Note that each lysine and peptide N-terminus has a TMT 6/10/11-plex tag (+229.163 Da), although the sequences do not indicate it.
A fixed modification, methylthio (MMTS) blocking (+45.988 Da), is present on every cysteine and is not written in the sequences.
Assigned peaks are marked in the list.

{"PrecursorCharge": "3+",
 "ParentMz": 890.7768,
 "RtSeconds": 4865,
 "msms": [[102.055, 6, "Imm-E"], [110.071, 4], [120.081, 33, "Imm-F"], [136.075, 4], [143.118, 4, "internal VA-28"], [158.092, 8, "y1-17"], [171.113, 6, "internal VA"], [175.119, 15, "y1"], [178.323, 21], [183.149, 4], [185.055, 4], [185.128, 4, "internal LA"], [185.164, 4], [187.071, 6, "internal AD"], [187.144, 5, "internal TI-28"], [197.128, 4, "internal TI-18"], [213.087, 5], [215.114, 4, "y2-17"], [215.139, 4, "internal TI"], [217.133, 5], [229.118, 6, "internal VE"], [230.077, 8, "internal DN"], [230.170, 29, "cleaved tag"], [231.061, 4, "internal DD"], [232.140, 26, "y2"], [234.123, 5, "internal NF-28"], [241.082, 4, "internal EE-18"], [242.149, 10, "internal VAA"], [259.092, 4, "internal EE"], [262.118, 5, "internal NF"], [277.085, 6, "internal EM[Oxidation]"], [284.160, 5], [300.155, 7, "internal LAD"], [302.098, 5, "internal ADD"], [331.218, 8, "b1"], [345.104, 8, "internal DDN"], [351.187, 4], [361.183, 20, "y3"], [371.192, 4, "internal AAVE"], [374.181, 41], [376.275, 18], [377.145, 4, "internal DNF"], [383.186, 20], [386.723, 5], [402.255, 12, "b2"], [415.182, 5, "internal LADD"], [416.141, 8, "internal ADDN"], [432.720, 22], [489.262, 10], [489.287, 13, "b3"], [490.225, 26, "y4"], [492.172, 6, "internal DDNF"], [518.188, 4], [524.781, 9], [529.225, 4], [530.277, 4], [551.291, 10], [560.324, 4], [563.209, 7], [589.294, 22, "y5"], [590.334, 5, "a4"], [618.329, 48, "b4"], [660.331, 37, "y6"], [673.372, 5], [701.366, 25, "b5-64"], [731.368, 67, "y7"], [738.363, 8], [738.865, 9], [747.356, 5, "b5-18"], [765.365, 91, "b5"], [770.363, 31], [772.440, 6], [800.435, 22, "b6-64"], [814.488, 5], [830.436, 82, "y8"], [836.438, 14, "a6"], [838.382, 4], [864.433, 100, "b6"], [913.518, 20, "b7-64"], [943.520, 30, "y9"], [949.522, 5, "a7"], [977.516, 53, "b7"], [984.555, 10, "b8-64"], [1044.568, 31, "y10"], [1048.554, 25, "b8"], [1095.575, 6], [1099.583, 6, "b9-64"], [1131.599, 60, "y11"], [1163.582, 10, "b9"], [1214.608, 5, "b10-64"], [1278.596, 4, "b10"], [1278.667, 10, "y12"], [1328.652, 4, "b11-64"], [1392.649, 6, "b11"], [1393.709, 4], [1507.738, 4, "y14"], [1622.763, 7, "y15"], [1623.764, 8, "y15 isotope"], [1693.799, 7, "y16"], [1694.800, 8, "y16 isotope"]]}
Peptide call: TASEM[Oxidation]VLADDNFSTIVAAVEEGR 0.99
Precursor error: +1.1 ppm | Matched intensity: 80% | Order not fixed by the main ion series: none

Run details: Organism of origin: Mus musculus. The sample: strain: C57BL/6J; material: quadriceps muscle; extract: TiO2 phosphopeptide enrichment (acetyl-lysine flow-through); sex: female; mixed groups: young, aged, aged + Corylin, pooled reference. The digestion used trypsin. Instrument of acquisition: Orbitrap Fusion Lumos.